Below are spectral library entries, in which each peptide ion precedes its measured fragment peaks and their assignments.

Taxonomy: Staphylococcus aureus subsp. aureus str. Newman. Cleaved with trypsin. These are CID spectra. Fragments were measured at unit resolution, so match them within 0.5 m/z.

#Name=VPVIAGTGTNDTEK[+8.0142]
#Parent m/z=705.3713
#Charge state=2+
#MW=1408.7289
|m/e|RA|ion|
|---|---|---|
|296.13|0.087|b3|
|310.16|0.149||
|381.25|0.243||
|409.26|0.158|b4|
|452.30|0.091||
|480.33|0.213|b5|
|557.73|0.054|y11^2|
|582.77|0.098||
|591.81|0.080||
|620.50|0.078|b7-H2O|
|638.52|0.052|b7|
|646.77|0.165||
|655.78|0.638|y13^2|
|656.53|0.064||
|670.16|0.106||
|687.51|0.376||
|688.39|0.106||
|696.33|0.535|parent-H2O^2|
|715.40|0.051|y6|
|739.53|0.066||
|772.48|0.246|y7|
|868.51|0.064||
|873.50|0.218|y8|
|912.56|0.137|y9-H2O|
|929.63|0.104||
|930.51|1.000|y9|
|969.65|0.081||
|983.60|0.128|y10-H2O|
|1000.51|0.086||
|1001.55|0.947|y10|
|1002.51|0.095|y10+i|
|1025.56|0.057|b11|
|1083.61|0.196||
|1096.60|0.056|y11-H2O|
|1097.55|0.048||
|1113.66|0.055||
|1114.64|0.443|y11|
|1182.71|0.091||
|1213.75|0.172|y12|
|1255.77|0.054|b13|
Certainty: 99%